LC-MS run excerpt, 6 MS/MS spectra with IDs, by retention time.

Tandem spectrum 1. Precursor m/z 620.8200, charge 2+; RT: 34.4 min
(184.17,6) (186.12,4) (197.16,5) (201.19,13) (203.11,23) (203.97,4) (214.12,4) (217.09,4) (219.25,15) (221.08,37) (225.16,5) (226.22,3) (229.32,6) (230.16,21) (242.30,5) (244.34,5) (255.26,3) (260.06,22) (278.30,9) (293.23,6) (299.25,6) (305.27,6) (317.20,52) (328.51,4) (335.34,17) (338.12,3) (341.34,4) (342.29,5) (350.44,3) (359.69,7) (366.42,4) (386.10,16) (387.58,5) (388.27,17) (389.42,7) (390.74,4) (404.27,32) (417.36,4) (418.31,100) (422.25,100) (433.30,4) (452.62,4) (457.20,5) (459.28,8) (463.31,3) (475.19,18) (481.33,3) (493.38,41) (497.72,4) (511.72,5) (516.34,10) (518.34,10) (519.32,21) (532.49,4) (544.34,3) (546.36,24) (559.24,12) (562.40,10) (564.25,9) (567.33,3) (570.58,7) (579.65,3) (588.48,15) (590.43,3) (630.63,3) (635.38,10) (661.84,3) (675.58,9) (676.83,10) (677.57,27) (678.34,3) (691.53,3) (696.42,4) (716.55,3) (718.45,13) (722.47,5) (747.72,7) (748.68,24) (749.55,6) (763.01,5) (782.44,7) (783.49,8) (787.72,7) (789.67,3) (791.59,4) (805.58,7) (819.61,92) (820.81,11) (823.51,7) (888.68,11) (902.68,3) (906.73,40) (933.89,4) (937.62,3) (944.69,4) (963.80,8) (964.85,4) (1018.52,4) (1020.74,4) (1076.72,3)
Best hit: [iTRAQ8plex]-ITSAAASGGDS
Est. probability: 99%
Mods: an iTRAQ 8-plex tag on the N-terminus
Assigned peaks:
| m/z | ion |
|---|---|
| 422.25 | y5 |
| 418.31 | b1 |
| 819.61 | b6 |
| 317.20 | y4-H2O |
| 493.38 | y6 |
| 906.73 | b7 |
| 221.08 | y2 |
| 677.57 | b4 |
| 546.36 | y7-H2O |
| 748.68 | b5 |
| 203.11 | y2-H2O |
| 519.32 | b2 |
| 335.34 | y4 |
| 588.48 | b3-H2O |
| 888.68 | b7-H2O |
| 820.81 | b6 M+1 |
| 635.38 | y8 |
| 564.25 | y7 |
| 278.30 | y3 |
| 963.80 | b8 |
| 823.51 | y10 |
| 749.55 | b5 M+1 |
| 722.47 | y9 |
| 1020.74 | b9 |
| 964.85 | b8 M+1 |

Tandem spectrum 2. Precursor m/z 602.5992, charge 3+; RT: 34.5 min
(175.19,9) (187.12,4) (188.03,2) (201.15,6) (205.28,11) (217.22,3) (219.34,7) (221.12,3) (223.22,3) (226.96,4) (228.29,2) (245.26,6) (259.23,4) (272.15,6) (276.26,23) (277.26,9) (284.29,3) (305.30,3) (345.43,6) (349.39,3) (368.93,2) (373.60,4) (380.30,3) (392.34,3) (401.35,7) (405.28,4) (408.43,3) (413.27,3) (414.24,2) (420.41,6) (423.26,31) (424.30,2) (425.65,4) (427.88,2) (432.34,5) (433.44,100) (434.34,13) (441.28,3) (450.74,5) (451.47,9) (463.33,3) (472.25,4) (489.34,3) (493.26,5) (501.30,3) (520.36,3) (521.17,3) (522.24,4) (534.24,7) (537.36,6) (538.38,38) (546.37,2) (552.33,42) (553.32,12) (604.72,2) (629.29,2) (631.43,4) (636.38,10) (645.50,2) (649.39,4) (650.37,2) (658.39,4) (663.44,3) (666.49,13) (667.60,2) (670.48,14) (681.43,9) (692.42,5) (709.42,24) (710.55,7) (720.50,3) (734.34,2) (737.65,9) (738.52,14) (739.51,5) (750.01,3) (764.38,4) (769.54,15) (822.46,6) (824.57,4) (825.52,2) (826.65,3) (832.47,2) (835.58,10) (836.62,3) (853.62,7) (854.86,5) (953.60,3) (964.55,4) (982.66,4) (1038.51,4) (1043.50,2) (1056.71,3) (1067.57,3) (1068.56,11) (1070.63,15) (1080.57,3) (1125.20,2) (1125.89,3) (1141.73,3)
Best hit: [iTRAQ8plex]-QFEDEDGEEM[Oxidation]TR
Est. probability: 99%
Mods: an iTRAQ 8-plex tag on the N-terminus and oxidation on M10
Assigned peaks:
| m/z | ion |
|---|---|
| 433.44 | b1 |
| 552.33 | y4 |
| 423.26 | y3 |
| 709.42 | b3 |
| 276.26 | y2 |
| 738.52 | y6 |
| 434.34 | b1 M+1 |
| 553.32 | y4 M+1 |
| 1068.56 | b6 |
| 681.43 | y5 or a3 |
| 175.19 | y1 |
| 710.55 | b3 M+1 |
| 739.51 | y6 M+1 |
| 259.23 | y2-NH3 |
| 824.57 | b4 |
| 953.60 | b5 |
| 825.52 | b4 M+1 |
| 424.30 | y3 M+1 |

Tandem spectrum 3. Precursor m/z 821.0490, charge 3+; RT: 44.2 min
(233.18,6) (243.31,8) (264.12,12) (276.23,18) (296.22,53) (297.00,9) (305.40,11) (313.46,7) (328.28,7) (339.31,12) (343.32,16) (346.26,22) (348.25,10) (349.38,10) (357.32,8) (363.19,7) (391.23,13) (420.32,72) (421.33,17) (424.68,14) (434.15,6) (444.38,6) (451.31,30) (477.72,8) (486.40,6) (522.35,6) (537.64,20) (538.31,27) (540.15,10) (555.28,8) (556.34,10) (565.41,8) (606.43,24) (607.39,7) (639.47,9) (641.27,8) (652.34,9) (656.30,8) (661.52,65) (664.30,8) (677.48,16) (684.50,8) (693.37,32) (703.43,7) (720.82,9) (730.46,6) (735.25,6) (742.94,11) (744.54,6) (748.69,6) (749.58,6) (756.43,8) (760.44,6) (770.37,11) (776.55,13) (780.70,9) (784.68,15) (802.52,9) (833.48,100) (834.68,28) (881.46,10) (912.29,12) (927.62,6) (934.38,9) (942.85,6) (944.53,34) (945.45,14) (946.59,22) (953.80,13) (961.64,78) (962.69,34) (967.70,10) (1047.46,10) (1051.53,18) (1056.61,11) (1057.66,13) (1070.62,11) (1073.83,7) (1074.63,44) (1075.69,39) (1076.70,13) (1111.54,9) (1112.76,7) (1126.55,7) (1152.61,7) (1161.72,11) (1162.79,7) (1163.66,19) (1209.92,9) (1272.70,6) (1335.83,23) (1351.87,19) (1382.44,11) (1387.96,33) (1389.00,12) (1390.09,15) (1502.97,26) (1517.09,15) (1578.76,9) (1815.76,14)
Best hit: [iTRAQ8plex]-DGESHDEPESLQGDTTLGNR
Est. probability: 99%
Mods: an iTRAQ 8-plex tag on the N-terminus
Assigned peaks:
| m/z | ion |
|---|---|
| 833.48 | y8 |
| 961.64 | y9 |
| 420.32 | b1 |
| 661.52 | y6 |
| 1074.63 | y10 |
| 962.69 | y9 M+1 |
| 944.53 | y9-NH3 |
| 1387.96 | y13 |
| 693.37 | b4 |
| 606.43 | b3 |
| 346.26 | y3 |
| 421.33 | b1 M+1 |
| 1057.66 | y10-NH3 |
| 776.55 | y7 |
| 1389.00 | y13 M+1 |
| 1056.61 | b7-H2O or y10-H2O |
| 1161.72 | y11 |
| 802.52 | a5 |
| 1162.79 | y11 M+1 |
| 607.39 | b3 M+1 |
| 328.28 | y3-H2O |
| 927.62 | b6-H2O |

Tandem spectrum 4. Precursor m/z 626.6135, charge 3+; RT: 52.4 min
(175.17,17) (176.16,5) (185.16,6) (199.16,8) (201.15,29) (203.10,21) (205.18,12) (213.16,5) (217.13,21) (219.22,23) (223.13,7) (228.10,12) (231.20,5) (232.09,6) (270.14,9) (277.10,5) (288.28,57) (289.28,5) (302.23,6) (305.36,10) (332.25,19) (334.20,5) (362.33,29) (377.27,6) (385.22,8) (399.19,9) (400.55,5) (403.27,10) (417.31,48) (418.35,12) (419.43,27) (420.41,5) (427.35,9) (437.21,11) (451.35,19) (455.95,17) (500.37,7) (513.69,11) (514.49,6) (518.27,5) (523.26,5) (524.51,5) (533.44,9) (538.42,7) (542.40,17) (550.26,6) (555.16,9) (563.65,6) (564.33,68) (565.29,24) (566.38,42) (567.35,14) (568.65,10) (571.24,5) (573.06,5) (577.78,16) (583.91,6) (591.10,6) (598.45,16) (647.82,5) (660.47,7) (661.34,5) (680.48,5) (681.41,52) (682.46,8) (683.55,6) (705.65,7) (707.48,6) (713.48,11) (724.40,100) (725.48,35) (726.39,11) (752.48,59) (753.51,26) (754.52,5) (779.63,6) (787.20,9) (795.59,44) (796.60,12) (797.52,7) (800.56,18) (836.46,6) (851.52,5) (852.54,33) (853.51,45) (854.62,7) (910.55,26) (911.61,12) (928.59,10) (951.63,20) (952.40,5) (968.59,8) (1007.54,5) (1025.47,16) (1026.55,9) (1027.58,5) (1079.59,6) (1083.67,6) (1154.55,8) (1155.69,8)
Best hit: [iTRAQ8plex]-GGFDATDDAC[Carbamidomethyl]M[Oxidation]ELR
Est. probability: 99%
Mods: an iTRAQ 8-plex tag on the N-terminus, carbamidomethylation on C10 and oxidation on M11
Assigned peaks:
| m/z | ion |
|---|---|
| 724.40 | y5 |
| 564.33 | y4 |
| 752.48 | b5 |
| 288.28 | y2 |
| 681.41 | b4 |
| 417.31 | y3 |
| 853.51 | b6 |
| 795.59 | y6 or b12++ |
| 566.38 | b3 |
| 725.48 | y5 M+1 |
| 852.54 | b13++ |
| 362.33 | b1 |
| 419.43 | b2 |
| 753.51 | b5 M+1 |
| 910.55 | y7 |
| 565.29 | y4 M+1 |
| 455.95 | y7++ |
| 542.40 | b8++ |
| 175.17 | y1 |
| 577.78 | b9++ |
| 1025.47 | y8 |
| 567.35 | b3 M+1 |
| 418.35 | y3 M+1 |
| 911.61 | y7 M+1 |
| 533.44 | b8-H2O++ |
| 1026.55 | y8 M+1 |
| 682.46 | b4 M+1 |
| 968.59 | b7 |
| 1154.55 | b9 |
| 538.42 | a3 |
| 854.62 | b6 M+1 |
| 1083.67 | b8 |
| 420.41 | b2 M+1 |

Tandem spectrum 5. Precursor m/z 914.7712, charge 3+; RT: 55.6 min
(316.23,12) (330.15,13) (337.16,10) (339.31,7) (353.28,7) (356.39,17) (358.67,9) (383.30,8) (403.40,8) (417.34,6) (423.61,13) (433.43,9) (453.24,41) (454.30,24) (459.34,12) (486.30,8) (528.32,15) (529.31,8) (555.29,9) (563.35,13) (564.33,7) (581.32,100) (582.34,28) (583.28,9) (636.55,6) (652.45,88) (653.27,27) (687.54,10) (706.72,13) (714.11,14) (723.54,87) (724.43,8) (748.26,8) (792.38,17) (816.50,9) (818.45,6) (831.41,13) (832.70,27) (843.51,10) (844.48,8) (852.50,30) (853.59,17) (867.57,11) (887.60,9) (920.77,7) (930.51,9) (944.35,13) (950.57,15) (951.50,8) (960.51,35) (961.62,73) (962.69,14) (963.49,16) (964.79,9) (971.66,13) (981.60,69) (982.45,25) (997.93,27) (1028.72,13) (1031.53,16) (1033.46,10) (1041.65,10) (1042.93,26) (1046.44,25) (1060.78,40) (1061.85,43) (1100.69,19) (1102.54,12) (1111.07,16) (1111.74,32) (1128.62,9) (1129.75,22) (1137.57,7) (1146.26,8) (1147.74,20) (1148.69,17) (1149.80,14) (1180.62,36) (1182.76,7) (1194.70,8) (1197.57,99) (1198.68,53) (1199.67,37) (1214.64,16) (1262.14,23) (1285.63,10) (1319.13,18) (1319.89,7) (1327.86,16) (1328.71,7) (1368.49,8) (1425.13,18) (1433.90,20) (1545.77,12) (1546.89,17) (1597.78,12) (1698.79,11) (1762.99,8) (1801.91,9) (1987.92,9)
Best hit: [Acetyl]-VEK[iTRAQ8plex]EEVSGGGGGISEEEAAQYDR
Est. probability: 99%
Mods: acetylation on the N-terminus and an iTRAQ 8-plex tag on K3
Assigned peaks:
| m/z | ion |
|---|---|
| 581.32 | y4 |
| 1197.57 | y10 |
| 652.45 | y5 |
| 723.54 | y6 |
| 961.62 | b5 |
| 981.60 | y8 |
| 1198.68 | y10 M+1 |
| 453.24 | y3 |
| 1060.78 | b6 |
| 1180.62 | y10-NH3 |
| 852.50 | y7 |
| 582.34 | y4 M+1 |
| 832.70 | b4 |
| 653.27 | y5 M+1 |
| 982.45 | y8 M+1 |
| 1046.44 | b18++ |
| 1129.75 | b7-H2O |
| 1147.74 | b7 |
| 1148.69 | b7 M+1 |
| 853.59 | y7 M+1 |
| 963.49 | y8-H2O |
| 962.69 | b5 M+1 |
| 563.35 | y4-H2O |
| 1545.77 | b13 |
| 724.43 | y6 M+1 |

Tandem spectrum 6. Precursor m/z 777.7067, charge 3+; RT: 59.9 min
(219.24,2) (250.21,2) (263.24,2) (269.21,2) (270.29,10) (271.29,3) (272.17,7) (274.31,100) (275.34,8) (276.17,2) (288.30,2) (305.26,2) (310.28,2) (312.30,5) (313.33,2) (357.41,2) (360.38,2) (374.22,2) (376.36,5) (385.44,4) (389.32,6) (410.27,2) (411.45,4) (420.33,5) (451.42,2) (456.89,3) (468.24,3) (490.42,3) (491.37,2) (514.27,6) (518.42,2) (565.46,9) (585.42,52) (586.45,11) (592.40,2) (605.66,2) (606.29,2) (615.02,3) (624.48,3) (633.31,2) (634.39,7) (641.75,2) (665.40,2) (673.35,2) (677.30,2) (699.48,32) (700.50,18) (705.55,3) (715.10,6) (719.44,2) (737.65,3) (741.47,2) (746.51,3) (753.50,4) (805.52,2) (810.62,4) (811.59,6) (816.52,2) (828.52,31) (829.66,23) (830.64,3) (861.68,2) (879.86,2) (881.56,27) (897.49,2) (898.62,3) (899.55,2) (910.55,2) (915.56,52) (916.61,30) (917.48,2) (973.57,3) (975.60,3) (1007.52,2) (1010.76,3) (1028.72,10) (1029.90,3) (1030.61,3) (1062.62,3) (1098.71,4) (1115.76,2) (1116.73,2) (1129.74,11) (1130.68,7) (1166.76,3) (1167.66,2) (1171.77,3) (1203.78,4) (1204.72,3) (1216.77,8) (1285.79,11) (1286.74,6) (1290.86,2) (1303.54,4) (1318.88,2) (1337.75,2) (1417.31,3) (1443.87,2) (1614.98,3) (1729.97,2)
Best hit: [iTRAQ8plex]-ADM[Oxidation]DQFTSSISENPVDVR
Est. probability: 99%
Mods: an iTRAQ 8-plex tag on the N-terminus and oxidation on M3
Assigned peaks:
| m/z | ion |
|---|---|
| 274.31 | y2 |
| 915.56 | y8 |
| 585.42 | y5 |
| 699.48 | y6 |
| 828.52 | y7 |
| 916.61 | y8 M+1 |
| 881.56 | b5 |
| 700.50 | y6 M+1 |
| 1129.74 | b7 |
| 1285.79 | y12-H2O |
| 586.45 | y5 M+1 |
| 1028.72 | y9 or b6 |
| 565.46 | b7++ |
| 1216.77 | b8 |
| 1130.68 | b7 M+1 |
| 811.59 | y7-NH3 |
| 389.32 | y3 |
| 376.36 | b1 |
| 753.50 | b4 |
| 898.62 | y8-NH3 |
| 897.49 | y8-H2O |
| 1115.76 | y10 |
| 899.55 | y8-NH3 M+1 |

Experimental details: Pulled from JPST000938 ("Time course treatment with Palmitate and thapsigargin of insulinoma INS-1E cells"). The sample was prepared from Rattus rattus. Sample details: material: INS-1E insulinoma cells; strain: INS-1E. Protease for the digest: trypsin. Instrument: LTQ Orbitrap Velos (fragmentation by CID). Expect fragment mass errors of up to 0.5 m/z.